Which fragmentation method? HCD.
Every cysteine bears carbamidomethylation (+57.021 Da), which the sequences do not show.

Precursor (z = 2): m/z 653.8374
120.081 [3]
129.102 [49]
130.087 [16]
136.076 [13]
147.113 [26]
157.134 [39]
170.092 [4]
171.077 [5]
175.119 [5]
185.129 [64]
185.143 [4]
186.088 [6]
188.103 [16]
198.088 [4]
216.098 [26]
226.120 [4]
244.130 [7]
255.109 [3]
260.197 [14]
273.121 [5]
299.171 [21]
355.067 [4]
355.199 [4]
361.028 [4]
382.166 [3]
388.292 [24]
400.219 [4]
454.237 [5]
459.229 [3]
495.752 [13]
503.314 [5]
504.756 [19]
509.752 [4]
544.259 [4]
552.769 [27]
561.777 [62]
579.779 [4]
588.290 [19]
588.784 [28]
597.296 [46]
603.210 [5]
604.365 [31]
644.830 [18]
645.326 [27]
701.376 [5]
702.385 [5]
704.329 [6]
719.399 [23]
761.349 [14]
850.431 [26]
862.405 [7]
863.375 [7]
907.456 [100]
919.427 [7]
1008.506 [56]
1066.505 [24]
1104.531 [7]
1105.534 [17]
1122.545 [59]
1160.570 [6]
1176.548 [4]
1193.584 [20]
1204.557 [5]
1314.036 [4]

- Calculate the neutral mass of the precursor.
  First m/z − 1.00728, then × 2: 1305.660 Da.

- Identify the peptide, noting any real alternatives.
  IANTGMDTDKIK (confident)

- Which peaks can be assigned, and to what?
  129.102,y1-H2O
130.087,y1-NH3
147.113,y1
157.134,a2
185.129,b2
186.088,int(AN)
188.103,int(NT-CO)
198.088,int(NT-H2O)
216.098,int(NT)
244.130,int(DK)
255.109,int(NTG-H2O)
260.197,y2
273.121,int(NTG)
299.171,b3
388.292,y3
400.219,b4
454.237,y8 2+
495.752,y9-H2O 2+
503.314,y4
504.756,y9 2+
552.769,y10-H2O 2+
561.777,y10 2+
588.784,y11-NH3 2+
597.296,y11 2+
604.365,y5
644.830,prec-H2O 2+
645.326,prec-NH3 2+
701.376,y6-H2O
719.399,y6
850.431,y7
907.456,y8
1008.506,y9
1104.531,y10-H2O
1122.545,y10
1160.570,b11
1176.548,y11-NH3
1193.584,y11

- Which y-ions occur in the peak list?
  y1, y2, y3, y4, y5, y6, y7, y8, y9, y10 and y11.

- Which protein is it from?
  T-complex protein 1 subunit beta (CCT2, P78371), residues 239 to 250.